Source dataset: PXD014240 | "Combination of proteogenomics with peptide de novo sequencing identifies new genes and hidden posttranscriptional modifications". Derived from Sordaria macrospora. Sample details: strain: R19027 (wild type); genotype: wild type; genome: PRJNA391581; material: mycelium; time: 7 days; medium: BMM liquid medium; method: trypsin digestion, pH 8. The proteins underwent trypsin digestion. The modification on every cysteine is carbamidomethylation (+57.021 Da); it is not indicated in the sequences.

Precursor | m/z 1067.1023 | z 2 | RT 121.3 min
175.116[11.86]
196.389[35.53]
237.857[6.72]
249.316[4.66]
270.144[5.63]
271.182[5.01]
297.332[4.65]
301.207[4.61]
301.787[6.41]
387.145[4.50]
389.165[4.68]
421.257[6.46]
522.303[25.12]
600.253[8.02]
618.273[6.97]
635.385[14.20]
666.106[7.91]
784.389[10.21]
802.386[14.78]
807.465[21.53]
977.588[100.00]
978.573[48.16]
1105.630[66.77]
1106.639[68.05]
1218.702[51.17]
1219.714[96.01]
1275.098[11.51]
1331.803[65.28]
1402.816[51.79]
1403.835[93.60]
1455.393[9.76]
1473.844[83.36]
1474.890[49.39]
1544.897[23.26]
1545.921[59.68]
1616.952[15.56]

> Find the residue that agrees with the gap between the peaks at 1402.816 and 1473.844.
The separation is 71.028, consistent with alanine (A) at residue mass 71.037.

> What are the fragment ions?
y1 +R (175.116), y3 +FV (421.257), y4 +T (522.303), y5 +L (635.385), y7 +TA (807.465), y9 +GL (977.588), y10 +Q (1105.630), y11 +L (1218.702), y12 +L (1331.803), y13 +A (1402.816), y14 +A (1473.844), y15 +A (1544.897), b9 (802.386), b3-H2O (270.144), b9-H2O (784.389), int. SETA (389.165), y10 iso1 (1106.639)

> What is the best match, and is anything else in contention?
  ISSETAAAALLQGLTALTFVR [almost certain, 99%]

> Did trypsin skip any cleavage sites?
There are none.

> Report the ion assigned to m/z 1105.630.
The peak at m/z 1105.630 is y10: the last 10 residues (QGLTALTFVR), charge 1+.